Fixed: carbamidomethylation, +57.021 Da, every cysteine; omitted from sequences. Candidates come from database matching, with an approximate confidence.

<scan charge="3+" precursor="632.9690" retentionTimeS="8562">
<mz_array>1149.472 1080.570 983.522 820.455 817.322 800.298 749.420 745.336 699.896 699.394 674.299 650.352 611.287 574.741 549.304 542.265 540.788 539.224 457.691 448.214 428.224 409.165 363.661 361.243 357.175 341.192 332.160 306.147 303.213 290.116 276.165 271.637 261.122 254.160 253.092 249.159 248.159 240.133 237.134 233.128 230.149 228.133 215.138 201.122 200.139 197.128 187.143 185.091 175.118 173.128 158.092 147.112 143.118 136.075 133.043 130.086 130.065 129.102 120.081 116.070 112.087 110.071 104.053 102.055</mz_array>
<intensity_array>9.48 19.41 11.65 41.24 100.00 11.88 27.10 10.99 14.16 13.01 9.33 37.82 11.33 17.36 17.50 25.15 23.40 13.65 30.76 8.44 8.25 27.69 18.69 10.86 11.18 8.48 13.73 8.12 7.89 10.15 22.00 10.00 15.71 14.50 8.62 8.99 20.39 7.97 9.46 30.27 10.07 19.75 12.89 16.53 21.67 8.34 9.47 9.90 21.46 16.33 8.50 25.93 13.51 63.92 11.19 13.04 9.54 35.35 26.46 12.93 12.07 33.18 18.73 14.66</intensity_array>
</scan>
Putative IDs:
  RPSSNCDPYAVTGMLTK | high, 99%
Modified residues: only the fixed ones | Calculated monoisotopic mass: 1895.8870 Da | Precursor error: -0.9 ppm | Cleavages seen: 13 of 16 | Order not shown by the fragments: R1-P2, C6-D7, G13-M14
Marked peaks:
817.322 b7
136.075 imm Y
820.455 y8
650.352 y6
129.102 y1-H2O
457.691 b8++
233.128 int. PY-CO
409.165 b7++
749.420 y7
147.112 y1
542.265 b5
540.788 y10++
248.159 y2
1080.570 y10
104.053 imm M
549.304 y5
574.741 b10++
201.122 int. VT
173.128 int. VT-CO
261.122 int. PY
254.160 b2
332.160 int. PYA
539.224 b9++
130.086 y1-NH3
116.070 y2-NH3++
215.138 int. LT
112.087 imm R-NH3
800.298 b7-NH3
983.522 y9
133.043 imm C(cam)
361.243 y3
290.116 int. TGM
230.149 y2-H2O
271.637 b5++
185.091 int. PS
187.143 int. LT-CO
237.134 b2-NH3
341.192 b3
197.128 int. LT-H2O
428.224 b4

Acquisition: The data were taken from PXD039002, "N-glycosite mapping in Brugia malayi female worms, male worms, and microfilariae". organism=Brugia malayi. Sample details: material: whole worms; time: adult male; treatment: PNGase F deglycosylation in 18O water; extract: total tryptic peptides (no enrichment). Enzyme used for proteolysis: trypsin. Instrument | Q Exactive.